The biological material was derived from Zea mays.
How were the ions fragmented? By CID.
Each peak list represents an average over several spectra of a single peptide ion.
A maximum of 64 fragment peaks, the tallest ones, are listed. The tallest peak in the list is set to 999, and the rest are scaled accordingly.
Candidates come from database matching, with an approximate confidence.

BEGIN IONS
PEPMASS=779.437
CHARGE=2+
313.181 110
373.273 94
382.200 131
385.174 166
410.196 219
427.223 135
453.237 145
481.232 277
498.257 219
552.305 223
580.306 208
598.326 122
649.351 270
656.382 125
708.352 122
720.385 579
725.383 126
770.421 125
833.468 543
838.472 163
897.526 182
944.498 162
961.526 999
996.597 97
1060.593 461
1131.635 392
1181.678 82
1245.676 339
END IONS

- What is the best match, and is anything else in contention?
  GAALNAVQIAEM[Oxidation]LLK - 0.99

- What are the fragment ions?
  m/z 313.181: b4
m/z 373.273: y3
m/z 410.196: b5-NH3
m/z 427.223: b5
m/z 481.232: b6-NH3
m/z 498.257: b6
m/z 580.306: b7-NH3
m/z 649.351: y5
m/z 656.382: y6-CH4SO
m/z 708.352: b8-NH3
m/z 720.385: y6
m/z 725.383: b8
m/z 770.421: precursor-H2O^2
m/z 833.468: y7
m/z 838.472: b9
m/z 897.526: y8-CH4SO
m/z 944.498: y8-NH3
m/z 961.526: y8
m/z 996.597: y9-CH4SO
m/z 1060.593: y9
m/z 1131.635: y10
m/z 1181.678: y11-CH4SO
m/z 1245.676: y11

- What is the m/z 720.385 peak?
  m/z 720.385: y6, the last 6 residues (AEMLLK), charge 1+.

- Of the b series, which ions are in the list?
  b4, b5, b6, b8 and b9.

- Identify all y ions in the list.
  y3, y5, y6, y7, y8, y9, y10 and y11.